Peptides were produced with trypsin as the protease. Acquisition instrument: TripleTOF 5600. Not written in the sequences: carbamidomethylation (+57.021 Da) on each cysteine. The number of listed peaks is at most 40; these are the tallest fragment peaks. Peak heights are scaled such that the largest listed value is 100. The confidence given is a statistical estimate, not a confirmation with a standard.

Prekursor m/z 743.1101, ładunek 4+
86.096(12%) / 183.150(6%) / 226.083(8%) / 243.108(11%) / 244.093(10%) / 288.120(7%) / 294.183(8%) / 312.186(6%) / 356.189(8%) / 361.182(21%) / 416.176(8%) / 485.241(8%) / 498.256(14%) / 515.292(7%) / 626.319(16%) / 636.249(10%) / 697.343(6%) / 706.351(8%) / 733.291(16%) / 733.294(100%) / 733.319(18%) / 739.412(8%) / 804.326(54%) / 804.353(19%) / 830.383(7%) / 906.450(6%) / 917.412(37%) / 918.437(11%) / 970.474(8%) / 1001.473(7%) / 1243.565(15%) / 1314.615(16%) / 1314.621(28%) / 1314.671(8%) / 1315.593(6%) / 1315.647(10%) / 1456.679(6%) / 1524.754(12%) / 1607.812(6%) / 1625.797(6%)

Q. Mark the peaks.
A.
m/z 361.182: y3 +GER
m/z 636.249: y5 +CD
m/z 733.294: y6 +P
m/z 804.326: y7 +A
m/z 917.412: y8 +L
m/z 243.108: b2 +NQ
m/z 356.189: b3 +L
m/z 485.241: b4 +E
m/z 1243.565: b10
m/z 1314.615: b11 +A
m/z 1524.754: b13 +PI
m/z 1625.797: b14 +T
m/z 906.450: b16^2+ +AD
m/z 970.474: b17^2+ +Q
m/z 226.083: b2-17
m/z 697.343: b6-18
m/z 1607.812: b14-18
m/z 244.093: internal-QD
m/z 288.120: internal-TAD
m/z 416.176: internal-TADQ
m/z 498.256: internal-PITAD
m/z 626.319: internal-PITADQ
m/z 86.096: imm L/I

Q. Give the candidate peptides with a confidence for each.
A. NQLEVMREQDAPITADQLLAPCDGER
Reliability: confident

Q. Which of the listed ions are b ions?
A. b2, b3, b4, b10, b11, b13, b14, b16 and b17.

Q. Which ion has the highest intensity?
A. m/z: 733.294 | Ion: y6 | Description: the last 6 residues (PCDGER), charge 1+

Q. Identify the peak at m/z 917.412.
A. mz=917.412; ion=y8; description=the last 8 residues (LAPCDGER), charge 1+

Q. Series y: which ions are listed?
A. y3, y5, y6, y7 and y8.